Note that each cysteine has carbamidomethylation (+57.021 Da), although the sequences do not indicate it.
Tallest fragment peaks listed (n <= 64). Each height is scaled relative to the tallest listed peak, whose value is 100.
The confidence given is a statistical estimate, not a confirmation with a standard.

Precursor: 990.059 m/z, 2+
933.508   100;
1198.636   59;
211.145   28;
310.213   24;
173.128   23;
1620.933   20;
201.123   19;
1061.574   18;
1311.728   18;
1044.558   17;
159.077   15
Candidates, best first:
* SLGTPLVIHQPAYSILNR (fairly high)
Modified residues: none; Calculated monoisotopic mass: 1978.1000 Da; Intensity explained: 100%
Peaks accounted for:
* 159.077 = internal-GT
* 173.128 = a2
* 201.123 = b2
* 211.145 = internal-PL
* 310.213 = internal-PLV
* 933.508 = y8
* 1044.558 = y9-NH3
* 1061.574 = y9
* 1198.636 = y10
* 1311.728 = y11
* 1620.933 = y14

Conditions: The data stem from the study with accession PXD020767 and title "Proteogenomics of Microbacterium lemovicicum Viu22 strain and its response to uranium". The specimen is from Microbacterium sp. LEw-1055. Sample details: strain: Viu22. The proteins were cleaved with trypsin. Instrument = Q Exactive HF.